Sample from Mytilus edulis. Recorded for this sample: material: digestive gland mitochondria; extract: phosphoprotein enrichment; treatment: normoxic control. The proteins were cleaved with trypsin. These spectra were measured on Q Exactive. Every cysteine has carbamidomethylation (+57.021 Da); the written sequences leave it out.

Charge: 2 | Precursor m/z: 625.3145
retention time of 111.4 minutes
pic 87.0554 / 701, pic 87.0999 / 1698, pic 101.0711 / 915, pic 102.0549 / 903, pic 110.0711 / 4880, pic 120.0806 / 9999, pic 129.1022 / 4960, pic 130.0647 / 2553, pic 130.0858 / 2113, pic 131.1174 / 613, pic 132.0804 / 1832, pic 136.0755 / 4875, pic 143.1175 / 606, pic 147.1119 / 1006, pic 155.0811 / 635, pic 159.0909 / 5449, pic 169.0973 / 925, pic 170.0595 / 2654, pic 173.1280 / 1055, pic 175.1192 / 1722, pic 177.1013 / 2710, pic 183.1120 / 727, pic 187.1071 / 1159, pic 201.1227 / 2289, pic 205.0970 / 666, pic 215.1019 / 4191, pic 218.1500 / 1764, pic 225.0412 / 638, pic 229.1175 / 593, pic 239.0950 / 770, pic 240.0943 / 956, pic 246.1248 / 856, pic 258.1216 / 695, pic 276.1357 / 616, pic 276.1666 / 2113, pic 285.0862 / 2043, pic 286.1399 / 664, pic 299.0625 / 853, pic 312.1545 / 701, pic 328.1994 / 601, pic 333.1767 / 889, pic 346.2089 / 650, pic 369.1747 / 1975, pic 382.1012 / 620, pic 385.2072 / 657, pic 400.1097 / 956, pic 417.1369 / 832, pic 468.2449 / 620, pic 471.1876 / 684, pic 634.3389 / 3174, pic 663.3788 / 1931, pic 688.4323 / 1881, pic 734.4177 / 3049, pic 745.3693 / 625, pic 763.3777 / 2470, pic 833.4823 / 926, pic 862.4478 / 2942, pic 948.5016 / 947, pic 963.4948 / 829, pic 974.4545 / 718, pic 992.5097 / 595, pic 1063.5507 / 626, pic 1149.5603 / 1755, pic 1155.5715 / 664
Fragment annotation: {"147.1119": "y1", "218.1500": "y2", "346.2089": "y3", "663.3788": "y6", "734.4177": "y7", "833.4823": "y8", "948.5016": "y9", "1063.5507": "y10", "417.1369": "b3", "129.1022": "y1-H2O", "130.0858": "y1-NH3", "201.1227": "y2-NH3", "286.1399": "int(DVA)", "101.0711": "immonium Q", "120.0806": "immonium F", "159.0909": "immonium W"}
Suggested sequence: WDDVAGLFQAK
P(correct): 99%
Molecular formula: C58H84N14O17
Precursor mass error: +0.4 ppm
Intensity explained: 36%
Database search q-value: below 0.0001
Source protein: Protein BUD31 homolog (MEDL_59786, A0A8S3UZL6)
Residues: 130-140
Precursor neutral mass: 1248.614 Da